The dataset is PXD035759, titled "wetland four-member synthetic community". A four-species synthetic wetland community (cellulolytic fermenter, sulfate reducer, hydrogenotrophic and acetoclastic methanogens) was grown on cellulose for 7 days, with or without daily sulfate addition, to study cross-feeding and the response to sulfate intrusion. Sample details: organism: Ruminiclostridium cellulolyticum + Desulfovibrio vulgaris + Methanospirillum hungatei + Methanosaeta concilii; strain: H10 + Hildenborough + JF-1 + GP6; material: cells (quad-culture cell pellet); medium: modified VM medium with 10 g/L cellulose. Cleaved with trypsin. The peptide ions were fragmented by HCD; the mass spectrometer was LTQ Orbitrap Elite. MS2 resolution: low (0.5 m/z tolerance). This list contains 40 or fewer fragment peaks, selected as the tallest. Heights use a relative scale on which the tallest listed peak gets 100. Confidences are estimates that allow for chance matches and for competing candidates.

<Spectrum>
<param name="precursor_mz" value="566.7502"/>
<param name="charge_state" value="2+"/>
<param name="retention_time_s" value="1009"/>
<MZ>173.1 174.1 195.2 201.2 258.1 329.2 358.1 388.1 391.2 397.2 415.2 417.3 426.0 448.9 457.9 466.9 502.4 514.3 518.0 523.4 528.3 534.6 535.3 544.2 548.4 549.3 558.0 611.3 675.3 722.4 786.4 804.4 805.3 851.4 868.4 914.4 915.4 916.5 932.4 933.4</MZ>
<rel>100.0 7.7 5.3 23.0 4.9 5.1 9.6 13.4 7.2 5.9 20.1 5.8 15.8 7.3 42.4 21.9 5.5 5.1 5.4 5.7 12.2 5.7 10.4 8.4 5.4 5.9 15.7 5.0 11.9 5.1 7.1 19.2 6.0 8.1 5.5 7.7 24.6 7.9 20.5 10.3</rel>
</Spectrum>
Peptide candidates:
- SIQEM(ox)LGHSD [99%]
PTMs: oxidation on M5; Chemical formula: C45H73N13O19S; Monoisotopic mass: 1131.4866 Da; Precursor mass error: -0.7 ppm; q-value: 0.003; Source protein: Tyrosine recombinase XerC (xerC, B8I2V9); Species: Ruminiclostridium cellulolyticum; Peptide ends: one end was not made by the enzyme; Order taken from the database: H8-D10
Interpreted peaks:
173.1	a2
457.9	y8-H2O++
915.4	y8-NH3
201.2	b2
466.9	y8++
932.4	y8
415.2	y4
804.4	y7
558.0	p-H2O++
528.3	y5
675.3	y6
933.4	y8 isotope
358.1	y3
916.5	y8-NH3 isotope
914.4	y8-H2O
786.4	y7-H2O
805.3	y7 isotope
397.2	y4-H2O
523.4	y9++
329.2	b3